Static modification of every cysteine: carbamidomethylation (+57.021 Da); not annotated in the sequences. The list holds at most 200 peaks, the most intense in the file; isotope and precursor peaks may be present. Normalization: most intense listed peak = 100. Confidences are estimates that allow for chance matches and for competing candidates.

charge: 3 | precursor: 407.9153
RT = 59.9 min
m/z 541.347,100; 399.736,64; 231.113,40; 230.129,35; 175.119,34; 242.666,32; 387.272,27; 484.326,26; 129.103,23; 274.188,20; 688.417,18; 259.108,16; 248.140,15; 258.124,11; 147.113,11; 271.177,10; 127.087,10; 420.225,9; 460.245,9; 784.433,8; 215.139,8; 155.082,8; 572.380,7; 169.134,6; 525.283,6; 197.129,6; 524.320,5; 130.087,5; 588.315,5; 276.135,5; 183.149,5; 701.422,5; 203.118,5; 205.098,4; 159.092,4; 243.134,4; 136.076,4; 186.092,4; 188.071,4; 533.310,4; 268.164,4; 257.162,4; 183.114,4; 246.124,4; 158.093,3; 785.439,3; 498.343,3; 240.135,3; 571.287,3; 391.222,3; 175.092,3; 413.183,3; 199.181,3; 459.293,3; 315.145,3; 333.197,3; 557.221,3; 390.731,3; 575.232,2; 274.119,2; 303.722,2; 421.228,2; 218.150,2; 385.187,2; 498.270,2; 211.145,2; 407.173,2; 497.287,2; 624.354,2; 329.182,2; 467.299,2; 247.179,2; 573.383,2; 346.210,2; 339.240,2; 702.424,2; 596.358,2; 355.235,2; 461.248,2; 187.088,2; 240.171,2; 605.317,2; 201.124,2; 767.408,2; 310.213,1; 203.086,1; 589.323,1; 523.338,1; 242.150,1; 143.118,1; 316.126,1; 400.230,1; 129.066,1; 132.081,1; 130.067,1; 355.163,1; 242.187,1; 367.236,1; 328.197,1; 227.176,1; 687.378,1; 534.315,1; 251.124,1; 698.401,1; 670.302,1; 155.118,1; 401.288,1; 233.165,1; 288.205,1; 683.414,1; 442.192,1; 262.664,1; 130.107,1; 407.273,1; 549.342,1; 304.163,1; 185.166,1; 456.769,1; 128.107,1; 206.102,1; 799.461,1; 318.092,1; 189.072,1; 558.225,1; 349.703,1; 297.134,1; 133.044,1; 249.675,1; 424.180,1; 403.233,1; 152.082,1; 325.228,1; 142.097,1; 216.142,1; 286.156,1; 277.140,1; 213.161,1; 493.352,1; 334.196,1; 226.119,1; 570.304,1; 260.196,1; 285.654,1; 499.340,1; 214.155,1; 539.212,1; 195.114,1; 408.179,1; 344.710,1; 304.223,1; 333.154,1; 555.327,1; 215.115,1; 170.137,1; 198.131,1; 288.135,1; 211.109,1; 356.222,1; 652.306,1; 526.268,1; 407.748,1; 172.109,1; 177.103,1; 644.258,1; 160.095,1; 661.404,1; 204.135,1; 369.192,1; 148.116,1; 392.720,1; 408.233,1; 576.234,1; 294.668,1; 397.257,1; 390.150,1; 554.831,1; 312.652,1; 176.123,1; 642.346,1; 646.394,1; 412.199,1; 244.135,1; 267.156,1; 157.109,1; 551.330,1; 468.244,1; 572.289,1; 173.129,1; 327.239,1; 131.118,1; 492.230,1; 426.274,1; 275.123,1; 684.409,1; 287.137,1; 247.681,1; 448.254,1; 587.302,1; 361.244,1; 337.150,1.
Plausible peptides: {"[Delta:H(2)C(2)]-LGLKPVQGVER": "long shot"}
Peak annotations: y1-H2O (157.11); y1-NH3 (158.09); a2 (169.13); a2 isotope (170.14); y1 (175.12); y1 isotope (176.12); b2 (197.13); b2 isotope (198.13); b4-NH3 2+ (211.15); y5-H2O 2+ (285.65); y2-NH3 (287.14); y2 (304.16); b3 (310.21); y7 2+ (392.72); y3 (403.23); y8-NH3 2+ (448.25); y8 2+ (456.77); b10 2+ (524.32); y10-NH3 2+ (533.31); y5-H2O (570.30); y5-NH3 (571.29); y5-NH3 isotope (572.29); y5 (588.32); y5 isotope (589.32); y6 (687.38); y7-NH3 (767.41); y7 (784.43); y7 isotope (785.44)

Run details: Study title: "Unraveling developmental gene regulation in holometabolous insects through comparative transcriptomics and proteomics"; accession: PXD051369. The analysed material came from Bombyx mori. Sample conditions: material: whole animal; time: pupa, day 3 post-pupation; stage: pupa. Protease used: trypsin. Setup: Orbitrap Exploris 480, HCD.